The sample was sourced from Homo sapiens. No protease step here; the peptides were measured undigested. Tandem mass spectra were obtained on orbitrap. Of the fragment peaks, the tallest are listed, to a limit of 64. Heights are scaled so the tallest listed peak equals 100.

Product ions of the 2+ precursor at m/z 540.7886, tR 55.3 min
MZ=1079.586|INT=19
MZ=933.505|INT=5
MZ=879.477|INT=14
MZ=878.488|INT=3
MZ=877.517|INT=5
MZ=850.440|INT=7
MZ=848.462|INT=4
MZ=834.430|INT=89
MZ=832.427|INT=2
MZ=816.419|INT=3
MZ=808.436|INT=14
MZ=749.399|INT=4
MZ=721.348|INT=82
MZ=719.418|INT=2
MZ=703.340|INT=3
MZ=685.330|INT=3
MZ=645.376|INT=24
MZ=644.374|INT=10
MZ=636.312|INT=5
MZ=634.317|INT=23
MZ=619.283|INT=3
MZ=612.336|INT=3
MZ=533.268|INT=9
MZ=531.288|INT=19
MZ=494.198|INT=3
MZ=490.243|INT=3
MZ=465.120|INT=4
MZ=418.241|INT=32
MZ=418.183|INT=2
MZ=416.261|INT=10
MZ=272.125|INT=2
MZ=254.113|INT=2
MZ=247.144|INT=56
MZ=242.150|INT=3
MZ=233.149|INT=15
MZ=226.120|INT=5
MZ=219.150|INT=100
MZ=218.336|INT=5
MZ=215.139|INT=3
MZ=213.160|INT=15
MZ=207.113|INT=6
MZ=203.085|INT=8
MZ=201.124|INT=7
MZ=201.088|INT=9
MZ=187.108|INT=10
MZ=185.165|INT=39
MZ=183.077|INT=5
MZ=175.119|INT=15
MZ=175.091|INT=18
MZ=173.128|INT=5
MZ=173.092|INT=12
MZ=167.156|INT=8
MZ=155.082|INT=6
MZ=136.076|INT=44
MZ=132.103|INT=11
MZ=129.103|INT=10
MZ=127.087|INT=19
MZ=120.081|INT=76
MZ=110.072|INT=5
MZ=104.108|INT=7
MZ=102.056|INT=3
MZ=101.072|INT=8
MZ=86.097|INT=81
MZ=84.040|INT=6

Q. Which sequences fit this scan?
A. {"FVISTDGSVR": 0.99}

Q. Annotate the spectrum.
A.
86.097: imm L/I
120.081: imm F
173.128: internal IS-CO
175.119: y1
185.165: internal VI-CO
187.108: internal SV
201.124: internal IS
213.160: internal VI
219.150: a2
247.144: b2
418.241: y4
533.268: y5
634.317: y6
703.340: y7-H2O
721.348: y7
816.419: y8-H2O
834.430: y8
933.505: y9